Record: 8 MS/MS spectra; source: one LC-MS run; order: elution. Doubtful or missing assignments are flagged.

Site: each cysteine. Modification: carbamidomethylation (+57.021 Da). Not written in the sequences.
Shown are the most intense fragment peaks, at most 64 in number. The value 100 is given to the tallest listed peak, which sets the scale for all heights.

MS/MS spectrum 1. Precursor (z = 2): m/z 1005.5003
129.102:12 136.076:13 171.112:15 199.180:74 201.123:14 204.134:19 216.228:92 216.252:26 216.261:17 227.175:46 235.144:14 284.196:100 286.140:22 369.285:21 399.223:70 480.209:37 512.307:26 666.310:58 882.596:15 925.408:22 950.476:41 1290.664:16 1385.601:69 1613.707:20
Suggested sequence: IIGIDLGTTNSCVAVM(+31.99)EGK (prob. 40%) / something else (prob. 60%)
Ion assignments:
y1-H2O: 129.10
internal IG: 171.11
a2: 199.18
y2: 204.13
b2: 227.18
b3: 284.20
internal GID: 286.14
internal IGID: 399.22
b5: 512.31
y6: 666.31
y8: 925.41
y13: 1385.60
y15: 1613.71

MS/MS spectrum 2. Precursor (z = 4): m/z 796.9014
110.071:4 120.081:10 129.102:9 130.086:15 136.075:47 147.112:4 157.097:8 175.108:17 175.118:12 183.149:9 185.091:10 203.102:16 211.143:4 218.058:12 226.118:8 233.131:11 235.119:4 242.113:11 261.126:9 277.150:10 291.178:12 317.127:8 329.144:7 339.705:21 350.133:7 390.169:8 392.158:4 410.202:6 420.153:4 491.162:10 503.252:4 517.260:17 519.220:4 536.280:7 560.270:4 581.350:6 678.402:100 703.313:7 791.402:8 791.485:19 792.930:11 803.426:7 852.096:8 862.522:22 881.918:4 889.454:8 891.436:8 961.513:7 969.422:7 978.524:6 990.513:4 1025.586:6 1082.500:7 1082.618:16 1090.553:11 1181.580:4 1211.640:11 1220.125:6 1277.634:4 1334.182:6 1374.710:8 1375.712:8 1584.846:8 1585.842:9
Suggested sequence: no reliable match

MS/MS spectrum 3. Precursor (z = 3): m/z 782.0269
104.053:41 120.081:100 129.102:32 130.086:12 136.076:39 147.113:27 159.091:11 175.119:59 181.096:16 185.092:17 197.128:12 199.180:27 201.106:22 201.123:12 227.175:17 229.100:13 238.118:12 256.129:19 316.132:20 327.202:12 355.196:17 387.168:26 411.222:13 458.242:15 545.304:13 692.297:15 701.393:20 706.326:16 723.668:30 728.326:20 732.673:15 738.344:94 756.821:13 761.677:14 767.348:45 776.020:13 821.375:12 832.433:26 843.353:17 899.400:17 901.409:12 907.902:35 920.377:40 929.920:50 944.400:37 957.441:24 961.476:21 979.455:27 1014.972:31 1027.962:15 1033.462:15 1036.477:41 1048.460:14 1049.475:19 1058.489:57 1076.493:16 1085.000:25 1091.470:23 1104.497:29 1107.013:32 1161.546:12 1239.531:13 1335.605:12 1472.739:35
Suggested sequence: no peptide assigned

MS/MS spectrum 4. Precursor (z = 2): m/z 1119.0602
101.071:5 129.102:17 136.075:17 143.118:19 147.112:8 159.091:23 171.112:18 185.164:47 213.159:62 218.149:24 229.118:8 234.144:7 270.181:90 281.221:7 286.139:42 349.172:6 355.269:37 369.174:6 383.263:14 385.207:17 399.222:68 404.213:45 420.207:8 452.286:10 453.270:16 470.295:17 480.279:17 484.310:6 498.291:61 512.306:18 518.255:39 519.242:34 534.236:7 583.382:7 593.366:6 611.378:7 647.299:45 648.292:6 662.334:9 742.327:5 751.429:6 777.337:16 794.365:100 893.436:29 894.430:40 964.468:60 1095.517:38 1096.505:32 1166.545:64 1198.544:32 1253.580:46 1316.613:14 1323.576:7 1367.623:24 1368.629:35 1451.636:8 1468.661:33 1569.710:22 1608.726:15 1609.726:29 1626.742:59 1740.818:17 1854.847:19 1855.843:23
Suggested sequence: unassigned

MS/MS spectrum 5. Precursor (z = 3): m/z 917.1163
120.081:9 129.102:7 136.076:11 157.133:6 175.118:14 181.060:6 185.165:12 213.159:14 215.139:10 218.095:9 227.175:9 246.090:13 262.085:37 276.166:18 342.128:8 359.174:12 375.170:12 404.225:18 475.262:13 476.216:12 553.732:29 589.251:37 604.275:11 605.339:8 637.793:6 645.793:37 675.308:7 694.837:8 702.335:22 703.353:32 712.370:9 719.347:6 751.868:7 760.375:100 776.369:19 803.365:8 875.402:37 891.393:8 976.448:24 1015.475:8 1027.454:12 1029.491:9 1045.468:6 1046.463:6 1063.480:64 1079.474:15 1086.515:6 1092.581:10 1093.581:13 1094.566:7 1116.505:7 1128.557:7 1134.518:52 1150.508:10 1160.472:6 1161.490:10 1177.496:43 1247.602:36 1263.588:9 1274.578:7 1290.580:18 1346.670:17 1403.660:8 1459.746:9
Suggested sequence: NM(+15.99)ITGAAQMDGAILVIASTDGPMAQTR (prob. 99%)
Elemental formula: C113H193N33O40S3; Mass error: +0.9 ppm; Explained intensity: 63%; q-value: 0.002
Ion assignments:
y1: 175.12
internal LV-CO: 185.17
internal LV: 213.16
internal IT: 215.14
internal IL: 227.18
b2: 262.09
y2: 276.17
b3: 375.17
y3: 404.23
y4: 475.26
b4: 476.22
b6: 604.28
b7: 675.31
y6: 703.35
y7: 760.38
b8: 803.37
y8: 875.40
y9: 976.45
y10-H2O: 1045.47
y10-NH3: 1046.46
y10: 1063.48
y11-H2O: 1116.51
y23-H2O++: 1128.56
y11: 1134.52
b12-NH3: 1160.47
b12: 1177.50
y12: 1247.60
b13: 1290.58
y13: 1346.67
b14: 1403.66
y14: 1459.75

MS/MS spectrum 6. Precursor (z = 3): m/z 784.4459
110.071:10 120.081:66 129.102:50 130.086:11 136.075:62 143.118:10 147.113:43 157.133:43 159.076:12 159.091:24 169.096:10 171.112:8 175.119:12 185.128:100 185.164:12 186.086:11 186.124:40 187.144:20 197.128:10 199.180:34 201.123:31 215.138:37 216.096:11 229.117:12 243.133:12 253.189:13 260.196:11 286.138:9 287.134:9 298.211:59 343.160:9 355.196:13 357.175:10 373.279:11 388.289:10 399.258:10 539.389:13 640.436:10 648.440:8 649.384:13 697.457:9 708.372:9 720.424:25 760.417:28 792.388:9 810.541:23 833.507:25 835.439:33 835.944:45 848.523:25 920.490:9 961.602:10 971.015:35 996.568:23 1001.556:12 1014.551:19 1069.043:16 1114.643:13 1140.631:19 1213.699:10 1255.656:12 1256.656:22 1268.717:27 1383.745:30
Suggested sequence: K(+14.02)VALITGITGQDGSYLAEFLLK (prob. 75%) / something else (prob. 25%)
Ion assignments:
F immonium: 120.08
y1-H2O: 129.10
y1-NH3: 130.09
Y immonium: 136.08
y1: 147.11
y3++: 187.14
y2: 260.20
internal TGQ: 287.13
internal ALI: 298.21
y3: 373.28
internal ALIT: 399.26
b5: 539.39
b6: 640.44
y5: 649.38
b7: 697.46
y6: 720.42
b8: 810.54
y7: 833.51
y8: 996.57
y10: 1140.63
y11: 1255.66
b13: 1268.72

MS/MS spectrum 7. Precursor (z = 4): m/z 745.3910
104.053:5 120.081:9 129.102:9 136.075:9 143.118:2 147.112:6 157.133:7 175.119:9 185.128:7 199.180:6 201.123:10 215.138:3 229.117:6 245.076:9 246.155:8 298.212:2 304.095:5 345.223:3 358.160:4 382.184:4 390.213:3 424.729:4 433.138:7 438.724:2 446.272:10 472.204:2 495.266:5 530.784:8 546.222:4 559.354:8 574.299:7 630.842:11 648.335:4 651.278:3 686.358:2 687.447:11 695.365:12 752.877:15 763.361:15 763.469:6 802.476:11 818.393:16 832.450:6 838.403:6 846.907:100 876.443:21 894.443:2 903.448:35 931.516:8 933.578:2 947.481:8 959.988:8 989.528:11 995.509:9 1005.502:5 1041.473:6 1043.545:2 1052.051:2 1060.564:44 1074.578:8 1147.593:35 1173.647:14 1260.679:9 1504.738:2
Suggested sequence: YKS(+27.99)LQDIIAILGMDELSEEDKLTVAR (prob. 65%) / (+27.99)-YKSLQDIIAILGMDELSEEDKLTVAR (prob. 20%) / something else (prob. 15%)
Ion assignments (top candidate):
M immonium: 104.05
Y immonium: 136.08
internal IA-CO: 157.13
y1: 175.12
internal IA: 185.13
internal LS: 201.12
internal LT: 215.14
internal S(+27.99)L: 229.12
internal DE: 245.08
y2: 246.16
internal IIA: 298.21
internal GMD: 304.10
y3: 345.22
internal DEL: 358.16
b6++: 382.18
internal GMDE: 433.14
b7++: 438.72
y4: 446.27
internal S(+27.99)LQD: 472.20
b8++: 495.27
b9++: 530.78
y5: 559.35
y10++: 574.30
y11++: 630.84
b5: 648.34
y12-H2O++: 686.36
y6: 687.45
y12++: 695.37
y13++: 752.88
b6: 763.36
y7: 802.48
y14++: 818.39
y15++: 846.91
b7: 876.44
y16-H2O++: 894.44
y16++: 903.45
y8: 931.52
b17++: 959.99
b8: 989.53
y18++: 995.51
b9-NH3: 1043.55
y19++: 1052.05
b9: 1060.56
y10: 1147.59
b10: 1173.65
y11: 1260.68
y13: 1504.74

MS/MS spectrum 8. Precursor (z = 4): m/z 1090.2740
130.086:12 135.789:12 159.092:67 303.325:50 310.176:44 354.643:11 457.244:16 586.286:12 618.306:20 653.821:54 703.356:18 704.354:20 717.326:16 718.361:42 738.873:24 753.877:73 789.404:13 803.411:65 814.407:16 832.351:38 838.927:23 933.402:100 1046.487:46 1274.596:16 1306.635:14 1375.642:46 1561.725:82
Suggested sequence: VVPQDGVP(+15.99)REEAAAAVAAESSTGTWTTVWTDLLTDMEFYK (prob. 20%) / VVP(+15.99)QDGVPREEAAAAVAAESSTGTWTTVWTDLLTDMEFYK (prob. 15%) / something else (prob. 65%)
Ion assignments (top candidate):
y1-NH3: 130.09
W immonium: 159.09
y2: 310.18
y3: 457.24
y4: 586.29
y5: 717.33
b14++: 718.36
b15++: 753.88
b16++: 803.41
y6: 832.35
b17++: 838.93
y7: 933.40
y8: 1046.49
y10: 1274.60
y11: 1375.64
y12: 1561.73

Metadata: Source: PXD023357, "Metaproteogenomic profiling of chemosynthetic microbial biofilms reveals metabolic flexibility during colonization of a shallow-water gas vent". The sample: organism: microbial mat metagenome (Epsilon- and Gammaproteobacteria); material: filamentous microbial biofilm; setting: shallow-water marine gas vent, about 3 m depth; extract: total protein, Laemmli buffer and urea, in-gel trypsin digest; method: label-free nanoLC-MS/MS, C18, Q Exactive HF, data-dependent acquisition. enzyme=trypsin.